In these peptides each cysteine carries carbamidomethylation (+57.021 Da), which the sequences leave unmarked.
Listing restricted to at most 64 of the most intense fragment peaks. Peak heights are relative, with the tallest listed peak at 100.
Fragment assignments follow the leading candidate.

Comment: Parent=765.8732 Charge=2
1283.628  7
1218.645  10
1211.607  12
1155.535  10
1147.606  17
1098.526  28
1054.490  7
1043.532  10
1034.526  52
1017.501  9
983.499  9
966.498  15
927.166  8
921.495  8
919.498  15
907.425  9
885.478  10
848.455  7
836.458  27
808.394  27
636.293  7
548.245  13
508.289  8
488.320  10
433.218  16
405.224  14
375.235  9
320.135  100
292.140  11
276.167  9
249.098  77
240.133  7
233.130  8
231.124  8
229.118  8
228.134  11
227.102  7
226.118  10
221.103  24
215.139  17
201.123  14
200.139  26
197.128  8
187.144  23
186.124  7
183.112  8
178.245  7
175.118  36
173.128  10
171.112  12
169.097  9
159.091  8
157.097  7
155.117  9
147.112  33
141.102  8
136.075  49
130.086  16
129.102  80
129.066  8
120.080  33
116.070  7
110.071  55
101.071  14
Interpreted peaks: Imm-H at 110.07, Imm-Y at 136.08, int. VT-CO at 173.13, y1 at 175.12, int. VT-H2O at 183.11, int. VT at 201.12, a2 at 221.10, int. LD at 229.12, b2 at 249.10, y2 at 276.17, a3 at 292.14, b3 at 320.14, y3 at 375.24, a4 at 405.22, b4 at 433.22, y4 at 488.32, b5 at 548.25, y7 at 836.46, y8-CH4SO at 919.50, y8 at 983.50, y9-CH4SO at 1034.53, y9 at 1098.53, y10-CH4SO at 1147.61, y10 at 1211.61, y11-CH4SO at 1218.65
ID: [Glu->pyro-Glu]-EHALDM[Oxidation]ANYLVTR (75%)

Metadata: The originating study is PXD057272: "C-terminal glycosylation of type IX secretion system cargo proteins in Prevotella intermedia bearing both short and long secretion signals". Sample from Prevotella intermedia ATCC 25611 = DSM 20706. Anaerobic culture 24 h; membrane, vesicle and culture fluid fractions; partial TFMS deglycosylation; SDS-PAGE into 12 gel segments, in-gel trypsin digestion; nanoLC-MS/MS on Orbitrap Fusion Lumos with FAIMS (-25/-45 V), HCD and targeted CID. The sample: strain: ATCC 25611; medium: brain-heart infusion and tryptic soy broth with hemin, vitamin K and cysteine; time: 24 h growth. Proteins were cut into peptides with trypsin. These spectra were measured on Orbitrap Fusion Lumos.